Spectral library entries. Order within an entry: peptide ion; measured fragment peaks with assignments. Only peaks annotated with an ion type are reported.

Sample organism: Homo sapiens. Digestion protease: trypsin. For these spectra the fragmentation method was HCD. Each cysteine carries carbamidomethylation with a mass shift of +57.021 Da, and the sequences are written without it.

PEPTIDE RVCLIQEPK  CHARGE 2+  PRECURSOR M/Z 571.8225
(101.072, 6) "Q immonium"
(101.108, 2) "K immonium"
(102.056, 5) "E immonium"
(112.088, 5) "R-NH3 immonium"
(129.103, 21) "y1-H2O"
(130.087, 4) "y1-NH3"
(147.113, 12) "y1"
(226.155, 18) "y2-H2O"
(244.166, 100) "y2"
(258.109, 2) "internal QE"
(321.691, 2) "b5 2+"
(355.198, 13) "y3-H2O"
(373.208, 3) "y3"
(483.258, 3) "y4-H2O"
(529.293, 8) "b4"
(562.817, 7) "precursor-H2O 2+"
(563.311, 14) "precursor-NH3 2+"
(614.384, 4) "a5"
(642.376, 21) "b5"
(742.442, 5) "a6"
(770.437, 22) "b6"
(871.483, 31) "a7"
(882.453, 5) "b7-NH3"
(899.479, 86) "b7"
Confidence in the match: 99%